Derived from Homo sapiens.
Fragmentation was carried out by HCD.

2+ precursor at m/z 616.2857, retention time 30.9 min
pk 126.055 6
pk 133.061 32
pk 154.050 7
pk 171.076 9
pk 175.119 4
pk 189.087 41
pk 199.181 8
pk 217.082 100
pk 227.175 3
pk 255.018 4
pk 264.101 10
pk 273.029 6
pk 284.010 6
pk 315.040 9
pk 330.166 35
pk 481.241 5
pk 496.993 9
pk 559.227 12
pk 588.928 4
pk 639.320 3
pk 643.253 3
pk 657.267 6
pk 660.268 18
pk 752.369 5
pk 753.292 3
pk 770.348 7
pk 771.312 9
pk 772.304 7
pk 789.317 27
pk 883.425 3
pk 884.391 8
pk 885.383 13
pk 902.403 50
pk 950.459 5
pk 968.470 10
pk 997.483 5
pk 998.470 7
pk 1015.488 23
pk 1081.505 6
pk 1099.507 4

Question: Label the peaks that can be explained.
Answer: 133.061 = y1 +N, 264.101 = y2 +M, 559.227 = y5 +HGT, 789.317 = y7 +ET, 902.403 = y8 +L, 1015.488 = y9 +I, 217.082 = b2 +SE, 330.166 = b3 +I, 968.470 = b9, 1099.507 = b10 +M, 643.253 = y6-NH3, 771.312 = y7-H2O, 884.391 = y8-H2O, 885.383 = y8-NH3, 997.483 = y9-H2O, 998.470 = y9-NH3, 950.459 = b9-H2O, 1081.505 = b10-H2O, 189.087 = a2, 199.181 = int IL-CO, 227.175 = int IL, 481.241 = int LETH

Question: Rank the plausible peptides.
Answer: SEILETHGTMN - 99%

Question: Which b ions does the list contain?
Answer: b2, b3, b9 and b10.

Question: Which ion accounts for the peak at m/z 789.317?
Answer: m/z 789.317 = y7; the last 7 residues (ETHGTMN), charge 1+.

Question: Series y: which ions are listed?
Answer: y1, y2, y5, y7, y8 and y9.

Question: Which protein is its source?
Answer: Zinc finger protein 35 (ZNF35, P13682), residues 100 to 110.